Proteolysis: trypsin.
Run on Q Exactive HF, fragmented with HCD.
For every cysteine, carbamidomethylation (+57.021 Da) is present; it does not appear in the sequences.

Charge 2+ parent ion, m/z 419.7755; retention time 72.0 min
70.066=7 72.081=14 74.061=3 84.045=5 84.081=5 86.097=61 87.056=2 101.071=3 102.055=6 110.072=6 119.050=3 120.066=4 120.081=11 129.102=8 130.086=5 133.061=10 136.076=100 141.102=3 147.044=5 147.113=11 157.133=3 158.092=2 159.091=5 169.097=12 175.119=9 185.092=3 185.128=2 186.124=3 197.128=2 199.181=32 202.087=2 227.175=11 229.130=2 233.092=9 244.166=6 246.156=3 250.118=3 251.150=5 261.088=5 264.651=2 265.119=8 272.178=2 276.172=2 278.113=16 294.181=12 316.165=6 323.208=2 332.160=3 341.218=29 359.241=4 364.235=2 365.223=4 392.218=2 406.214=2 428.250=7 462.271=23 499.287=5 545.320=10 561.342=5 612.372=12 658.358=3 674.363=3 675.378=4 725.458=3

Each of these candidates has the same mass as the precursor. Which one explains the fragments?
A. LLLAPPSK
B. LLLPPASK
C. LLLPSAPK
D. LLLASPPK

Candidate D.

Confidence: 99%
Assignments: 147.113 [y(1)] | 244.166 [y(2)] | 341.218 [y(3)] | 428.250 [y(4)] | 499.287 [y(5)] | 612.372 [y(6)] | 725.458 [y(7)] | 227.175 [b(2)] | 129.102 [y(1)-H2O] | 130.086 [y(1)-NH3] | 323.208 [y(3)-H2O] | 199.181 [a(2)] | 70.066 [Imm-P] | 84.081 [Imm-K-NH3] | 86.097 [Imm-L/I]